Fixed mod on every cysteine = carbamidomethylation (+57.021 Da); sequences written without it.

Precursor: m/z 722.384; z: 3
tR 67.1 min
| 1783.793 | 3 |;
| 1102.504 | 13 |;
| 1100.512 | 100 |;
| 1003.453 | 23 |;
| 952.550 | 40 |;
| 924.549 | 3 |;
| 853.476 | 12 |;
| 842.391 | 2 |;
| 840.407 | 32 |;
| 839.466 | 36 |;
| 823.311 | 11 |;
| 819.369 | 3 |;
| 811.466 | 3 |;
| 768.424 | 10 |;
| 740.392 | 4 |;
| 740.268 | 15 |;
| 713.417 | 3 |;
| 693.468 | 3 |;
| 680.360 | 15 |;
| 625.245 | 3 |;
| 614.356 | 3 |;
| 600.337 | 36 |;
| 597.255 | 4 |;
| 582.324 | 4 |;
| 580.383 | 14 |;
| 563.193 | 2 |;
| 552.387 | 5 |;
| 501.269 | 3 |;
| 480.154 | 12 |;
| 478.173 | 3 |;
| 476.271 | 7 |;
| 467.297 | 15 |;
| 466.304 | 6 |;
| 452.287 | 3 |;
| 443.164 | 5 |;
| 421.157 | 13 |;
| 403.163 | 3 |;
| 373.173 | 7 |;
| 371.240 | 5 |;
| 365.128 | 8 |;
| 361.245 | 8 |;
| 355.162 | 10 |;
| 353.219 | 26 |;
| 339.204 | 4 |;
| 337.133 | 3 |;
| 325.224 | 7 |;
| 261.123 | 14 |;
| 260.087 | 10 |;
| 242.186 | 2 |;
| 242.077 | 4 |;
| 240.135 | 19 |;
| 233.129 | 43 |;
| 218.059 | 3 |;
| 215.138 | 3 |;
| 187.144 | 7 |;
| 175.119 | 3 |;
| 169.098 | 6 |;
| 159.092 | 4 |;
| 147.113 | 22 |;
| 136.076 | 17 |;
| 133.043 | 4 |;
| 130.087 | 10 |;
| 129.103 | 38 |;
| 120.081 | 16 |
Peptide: DGSIKVPAALIPYCGFDTIK, 99%
PTMs: only the fixed ones; Formula: C99H157N23O29S; Theoretical neutral mass: 2164.1238 Da; Explained intensity: 80%; Cleavages seen: 13 of 19; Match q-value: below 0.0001; Source protein: Serine--tRNA ligase (serS, A0A0B7GRK3); Position in protein: 407-426; Measured neutral mass: 2164.130 Da; Stretches of unproven order: D1-S3, P7-A8, Y13-C14, G15-F16, T18-I19
Fragment matches:
mz,ion
1100.51,y9
233.13,internal-PY-CO
952.55,b10
129.10,y1-H2O
600.34,b6
839.47,b9
353.22,internal-PAAL
1003.45,y8
147.11,y1
240.14,internal-PAA
136.08,immonium Y
120.08,immonium F
680.36,y6
740.27,internal-PYCGFD
261.12,internal-PY
421.16,internal-PYC
480.15,internal-CGFD
260.09,b3
768.42,b8
130.09,y1-NH3
355.16,b4-H2O
365.13,internal-CGF
361.25,y3
476.27,y4
373.17,b4
325.22,internal-KVP
187.14,internal-TI-CO
169.10,internal-PA
466.30,internal-PAALI
582.32,b6-H2O
242.08,b3-H2O
133.04,immonium C(cam)
339.20,internal-VPAA
218.06,internal-CG
924.55,a10
625.25,internal-PYCGF
215.14,internal-TI
501.27,b5
478.17,internal-PYCG
811.47,a9
242.19,y2-H2O

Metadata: Sample conditions: material: cell pellet. Protein cleavage by trypsin. Instrument | Q Exactive.